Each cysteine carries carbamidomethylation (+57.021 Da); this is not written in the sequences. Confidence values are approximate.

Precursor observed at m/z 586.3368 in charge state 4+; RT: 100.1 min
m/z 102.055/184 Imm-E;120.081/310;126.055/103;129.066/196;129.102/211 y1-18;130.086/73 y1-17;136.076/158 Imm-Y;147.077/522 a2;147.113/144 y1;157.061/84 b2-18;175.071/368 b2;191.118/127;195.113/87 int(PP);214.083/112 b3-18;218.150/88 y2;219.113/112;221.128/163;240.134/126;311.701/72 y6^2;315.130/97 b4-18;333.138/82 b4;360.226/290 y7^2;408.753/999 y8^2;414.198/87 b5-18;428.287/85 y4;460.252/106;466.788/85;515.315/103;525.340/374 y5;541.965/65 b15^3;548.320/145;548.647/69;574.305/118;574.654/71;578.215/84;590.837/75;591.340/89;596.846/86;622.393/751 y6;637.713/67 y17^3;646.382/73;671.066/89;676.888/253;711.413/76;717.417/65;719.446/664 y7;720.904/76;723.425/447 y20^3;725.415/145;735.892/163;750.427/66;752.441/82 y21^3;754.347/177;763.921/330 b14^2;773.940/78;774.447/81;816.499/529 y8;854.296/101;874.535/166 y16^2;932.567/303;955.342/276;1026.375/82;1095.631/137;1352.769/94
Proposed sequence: SSGTVYPKRPEKPVPPPPPIAK 0.99
Mods: none
Precursor error: +1.0 ppm
Intensity explained: 62%
Bond coverage: 12 of 21
Taxon: Homo sapiens

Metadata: The sample originates from Homo sapiens. Tandem mass spectra were obtained by HCD.